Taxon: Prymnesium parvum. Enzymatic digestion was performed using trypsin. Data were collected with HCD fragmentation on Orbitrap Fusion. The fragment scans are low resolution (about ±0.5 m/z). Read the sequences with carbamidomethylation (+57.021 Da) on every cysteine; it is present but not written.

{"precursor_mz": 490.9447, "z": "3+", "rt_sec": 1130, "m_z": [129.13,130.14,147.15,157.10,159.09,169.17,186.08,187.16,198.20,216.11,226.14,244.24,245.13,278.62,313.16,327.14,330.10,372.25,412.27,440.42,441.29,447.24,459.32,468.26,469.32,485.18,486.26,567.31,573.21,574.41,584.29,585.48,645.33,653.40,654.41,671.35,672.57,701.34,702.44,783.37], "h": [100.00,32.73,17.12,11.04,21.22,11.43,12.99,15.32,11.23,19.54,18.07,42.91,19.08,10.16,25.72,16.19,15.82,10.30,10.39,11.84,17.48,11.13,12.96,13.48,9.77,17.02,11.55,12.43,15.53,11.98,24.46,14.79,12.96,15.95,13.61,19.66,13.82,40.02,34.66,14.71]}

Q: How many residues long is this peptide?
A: The peptide is 14 residues long.

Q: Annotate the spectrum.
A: [(129.13, "y1-18"), (147.15, "y1"), (186.08, "b3^2"), (226.14, "y2-18"), (244.24, "y2"), (372.25, "y3"), (459.32, "y4"), (485.18, "b4"), (567.31, "b5-17"), (573.21, "y5"), (584.29, "b5"), (671.35, "b6"), (701.34, "y7"), (783.37, "y8-17")]

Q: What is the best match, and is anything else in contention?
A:
* KIENVSVGANSKPK [high, 99%]

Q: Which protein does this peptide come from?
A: Peptidyl-prolyl cis-trans isomerase (AB1Y20_003751, A0AB34J645), residues 157 to 170.

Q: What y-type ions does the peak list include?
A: y1, y2, y3, y4, y5 and y7.

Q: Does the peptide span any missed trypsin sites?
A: missed=1; after K1.

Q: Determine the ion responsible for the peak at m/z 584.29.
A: m/z 584.29 is identified as b5, representing the first 5 residues (KIENV), charge 1+.